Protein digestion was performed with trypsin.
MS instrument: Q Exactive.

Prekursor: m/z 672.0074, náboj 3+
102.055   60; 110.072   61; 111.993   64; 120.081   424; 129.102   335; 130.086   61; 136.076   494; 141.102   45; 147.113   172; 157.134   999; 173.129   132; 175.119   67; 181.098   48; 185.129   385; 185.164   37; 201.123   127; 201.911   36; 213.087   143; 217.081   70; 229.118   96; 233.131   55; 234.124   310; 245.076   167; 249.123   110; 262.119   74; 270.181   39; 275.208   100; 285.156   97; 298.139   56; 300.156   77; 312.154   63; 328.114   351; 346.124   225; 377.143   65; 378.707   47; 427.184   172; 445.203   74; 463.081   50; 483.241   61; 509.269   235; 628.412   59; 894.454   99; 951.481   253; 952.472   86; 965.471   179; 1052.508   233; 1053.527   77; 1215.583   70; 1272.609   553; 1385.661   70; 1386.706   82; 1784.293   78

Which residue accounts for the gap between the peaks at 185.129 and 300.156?
The gap comes to 115.027. The residue that fits is aspartate (D), residue mass 115.027.

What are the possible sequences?
ALDETVLGYTGPTEEYKK [99%]

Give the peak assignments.
y1	147.113
y2	275.208
y7	894.454
y8	951.481
y10	1215.583
y11	1272.609
b2	185.129
b3	300.156
y1-H2O	129.102
y1-NH3	130.086
a2	157.134
internal TV-CO	173.129
internal TV	201.123
internal DE-CO	217.081
internal LD	229.118
internal DE	245.076
internal VLG	270.181
internal DET-H2O	328.114
internal DET	346.124
immonium E	102.055
immonium Y	136.076

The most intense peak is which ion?
For m/z 157.134, the assignment is a2: the first 2 residues (AL), charge 1+, minus CO.